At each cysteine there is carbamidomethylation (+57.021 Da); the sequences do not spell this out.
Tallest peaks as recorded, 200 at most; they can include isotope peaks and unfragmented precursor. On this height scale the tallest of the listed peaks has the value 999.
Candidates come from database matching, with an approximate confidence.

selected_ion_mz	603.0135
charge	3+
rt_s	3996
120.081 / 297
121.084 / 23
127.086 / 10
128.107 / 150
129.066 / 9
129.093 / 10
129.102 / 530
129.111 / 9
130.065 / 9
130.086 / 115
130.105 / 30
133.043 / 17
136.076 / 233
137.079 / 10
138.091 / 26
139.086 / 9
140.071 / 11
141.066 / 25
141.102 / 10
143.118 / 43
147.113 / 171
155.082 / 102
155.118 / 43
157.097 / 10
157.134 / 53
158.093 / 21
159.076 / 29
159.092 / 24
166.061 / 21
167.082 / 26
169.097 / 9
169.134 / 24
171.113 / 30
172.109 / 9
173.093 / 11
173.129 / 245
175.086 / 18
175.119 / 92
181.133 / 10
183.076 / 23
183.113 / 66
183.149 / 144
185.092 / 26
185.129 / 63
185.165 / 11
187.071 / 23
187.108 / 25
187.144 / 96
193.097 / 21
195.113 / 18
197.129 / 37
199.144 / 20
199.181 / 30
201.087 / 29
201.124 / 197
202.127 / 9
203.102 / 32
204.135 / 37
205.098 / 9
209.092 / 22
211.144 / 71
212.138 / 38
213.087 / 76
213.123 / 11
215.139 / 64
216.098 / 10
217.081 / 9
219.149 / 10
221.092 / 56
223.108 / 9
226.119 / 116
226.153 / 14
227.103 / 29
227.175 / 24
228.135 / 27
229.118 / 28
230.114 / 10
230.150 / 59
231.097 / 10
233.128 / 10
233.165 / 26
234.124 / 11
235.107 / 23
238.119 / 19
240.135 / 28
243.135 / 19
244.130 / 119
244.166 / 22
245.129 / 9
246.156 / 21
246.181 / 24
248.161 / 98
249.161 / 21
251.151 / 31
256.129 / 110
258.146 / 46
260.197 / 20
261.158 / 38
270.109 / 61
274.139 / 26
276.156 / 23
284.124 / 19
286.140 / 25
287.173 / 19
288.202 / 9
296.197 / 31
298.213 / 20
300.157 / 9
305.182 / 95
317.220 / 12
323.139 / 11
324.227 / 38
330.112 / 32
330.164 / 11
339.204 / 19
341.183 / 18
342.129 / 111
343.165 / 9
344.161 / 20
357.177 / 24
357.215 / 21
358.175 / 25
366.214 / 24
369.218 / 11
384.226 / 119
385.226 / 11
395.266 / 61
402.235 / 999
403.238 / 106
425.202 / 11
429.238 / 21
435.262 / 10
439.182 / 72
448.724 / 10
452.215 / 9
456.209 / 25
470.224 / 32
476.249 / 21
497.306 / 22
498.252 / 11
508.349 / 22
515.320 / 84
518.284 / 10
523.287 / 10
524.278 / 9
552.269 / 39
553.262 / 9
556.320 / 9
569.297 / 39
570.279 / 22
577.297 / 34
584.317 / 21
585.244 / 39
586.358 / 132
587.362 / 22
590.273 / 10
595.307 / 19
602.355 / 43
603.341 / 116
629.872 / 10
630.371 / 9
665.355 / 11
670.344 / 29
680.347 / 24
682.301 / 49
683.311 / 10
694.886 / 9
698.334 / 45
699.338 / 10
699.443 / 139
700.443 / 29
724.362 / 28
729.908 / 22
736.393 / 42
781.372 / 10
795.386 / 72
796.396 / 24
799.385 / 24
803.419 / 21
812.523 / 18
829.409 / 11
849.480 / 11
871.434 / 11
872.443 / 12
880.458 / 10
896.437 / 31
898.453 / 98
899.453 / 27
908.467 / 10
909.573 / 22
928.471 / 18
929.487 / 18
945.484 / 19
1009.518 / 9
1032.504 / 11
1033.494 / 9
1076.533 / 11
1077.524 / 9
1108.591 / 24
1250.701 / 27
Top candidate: VTIDKPDEPIIAIPGTK - very high
Formula: C82H139N19O26; Share of listed intensity explained: 48%; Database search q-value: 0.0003; Source protein: Conserved domain protein (TDE_2495, Q73JU0); Taxon: Treponema denticola; Observed mass: 1806.019 Da
Assignments:
129.10	y1-H2O
130.09	y1-NH3
147.11	y1
173.13	a2
183.11	b2-H2O
201.12	b2
202.13	b2 M+1
230.15	y2-H2O
238.12	int(PGT-H2O)
248.16	y2
249.16	y2 M+1
256.13	int(PGT)
287.17	y3-H2O
296.20	b3-H2O
298.21	int(IIA)
305.18	y3
324.23	int(PII)
330.16	int(TID)
339.20	int(AIPG)
341.18	int(DKP)
342.13	int(PDE)
357.22	int(IDK)
384.23	y4-H2O
385.23	y4-H2O M+1
395.27	int(PIIA)
402.24	y4
403.24	y4 M+1
429.24	b4
439.18	int(PDEP)
456.21	int(DKPD)
470.22	int(KPDE)
497.31	y5-H2O
498.25	b9^2+
508.35	int(PIIAI)
515.32	y5
552.27	int(PDEPI)
586.36	y6
587.36	y6 M+1
665.36	int(PDEPII)
694.89	b13-NH3^2+
699.44	y7
700.44	y7 M+1
812.52	y8
898.45	b8
899.45	b8 M+1
909.57	y9
1108.59	b10
1250.70	y12

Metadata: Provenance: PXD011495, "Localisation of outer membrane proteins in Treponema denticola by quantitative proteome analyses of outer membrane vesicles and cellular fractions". The analysed material came from Treponema denticola ATCC 35405. Recorded for this sample: strain: ATCC 35405. Enzymatic digestion was performed using trypsin. Acquired on Q Exactive with HCD.